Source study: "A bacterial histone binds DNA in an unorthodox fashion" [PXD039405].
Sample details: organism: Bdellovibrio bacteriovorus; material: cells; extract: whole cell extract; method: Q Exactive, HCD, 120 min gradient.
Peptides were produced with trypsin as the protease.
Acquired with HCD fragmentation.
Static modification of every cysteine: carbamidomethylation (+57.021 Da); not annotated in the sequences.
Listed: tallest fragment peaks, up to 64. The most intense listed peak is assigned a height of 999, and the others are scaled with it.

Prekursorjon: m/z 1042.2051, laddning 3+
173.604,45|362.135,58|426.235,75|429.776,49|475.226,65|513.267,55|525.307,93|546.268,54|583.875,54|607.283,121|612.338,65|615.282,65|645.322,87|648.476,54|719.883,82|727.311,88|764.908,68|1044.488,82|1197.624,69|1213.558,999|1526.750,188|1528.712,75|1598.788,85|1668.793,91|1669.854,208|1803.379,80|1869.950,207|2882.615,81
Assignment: VALM[+15.9949]DVSPSQLVSIAASLIPFLEHDDANR, 0.90
Modifications: oxidation on M4; Elemental formula: C137H222N36O45S; Calculated monoisotopic mass: 3123.5911 Da; Explained intensity: 56%; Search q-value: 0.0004; Source protein: DNA-directed RNA polymerase subunit beta (rpoB, Q6MJ09); Location: 673-701; Organism: Bdellovibrio bacteriovorus; Measured neutral mass: 3123.593 Da
Assigned peaks: internal-M[+15.9949]DV 362.135, internal-PSQL 426.235, y4 475.226, b5 546.268, y10²⁺ 607.283, internal-PSQLVS 612.338, b6 645.322, y6 727.311, b10 1044.488, y10 1213.558, y13 1526.750